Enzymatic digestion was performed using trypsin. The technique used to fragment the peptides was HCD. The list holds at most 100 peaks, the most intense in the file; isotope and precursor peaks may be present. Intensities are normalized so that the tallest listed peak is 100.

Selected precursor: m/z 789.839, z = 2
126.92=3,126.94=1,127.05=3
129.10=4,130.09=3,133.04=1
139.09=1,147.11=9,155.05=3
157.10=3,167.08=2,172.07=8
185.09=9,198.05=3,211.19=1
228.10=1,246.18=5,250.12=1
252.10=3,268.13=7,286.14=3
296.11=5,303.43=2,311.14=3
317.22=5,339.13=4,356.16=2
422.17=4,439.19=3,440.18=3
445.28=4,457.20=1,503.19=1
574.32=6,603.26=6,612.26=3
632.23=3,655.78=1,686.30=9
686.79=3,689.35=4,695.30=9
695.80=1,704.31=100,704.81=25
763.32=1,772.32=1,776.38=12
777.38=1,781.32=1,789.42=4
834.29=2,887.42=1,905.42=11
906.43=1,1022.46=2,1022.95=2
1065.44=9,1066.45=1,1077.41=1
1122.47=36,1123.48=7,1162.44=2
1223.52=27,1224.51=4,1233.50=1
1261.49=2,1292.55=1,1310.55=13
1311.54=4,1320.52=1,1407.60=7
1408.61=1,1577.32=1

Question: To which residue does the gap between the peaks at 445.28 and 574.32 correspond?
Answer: The peaks are 129.04 apart, matching glutamate (E) with residue mass 129.04.

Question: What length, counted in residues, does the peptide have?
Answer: Number of residues: 15.

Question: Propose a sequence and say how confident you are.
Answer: GNPSTGC[Carbamidomethyl]ESDEQAVK
Confidence: very high, 99%

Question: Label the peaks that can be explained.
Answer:
mz,ion
129.10,y1-H2O
130.09,y1-NH3
133.04,immonium C(cam)
147.11,y1
155.05,b2-NH3
157.10,int. PS-CO
167.08,int. PS-H2O
172.07,b2
185.09,int. PS
246.18,y2
252.10,b3-NH3
268.13,int. PST-H2O
286.14,int. PST
317.22,y3
339.13,b4-NH3
356.16,b4
439.19,b5-H2O
440.18,b5-NH3
445.28,y4
457.20,b5
503.19,int. PSTGC[Carbamidomethyl]
574.32,y5
603.26,y11-H2O^2
612.26,y11^2
632.23,int. PSTGC[Carbamidomethyl]E
655.78,y12^2
689.35,y6
695.30,y13-H2O^2
695.80,y13-NH3^2
704.31,y13^2
704.81,y13^2 M+1
776.38,y7
777.38,y7 M+1
781.32,precursor-NH3^2
905.42,y8
906.43,y8 M+1
1065.44,y9
1066.45,y9 M+1
1122.47,y10
1123.48,y10 M+1
1223.52,y11
1292.55,y12-H2O
1310.55,y12
1407.60,y13
1408.61,y13 M+1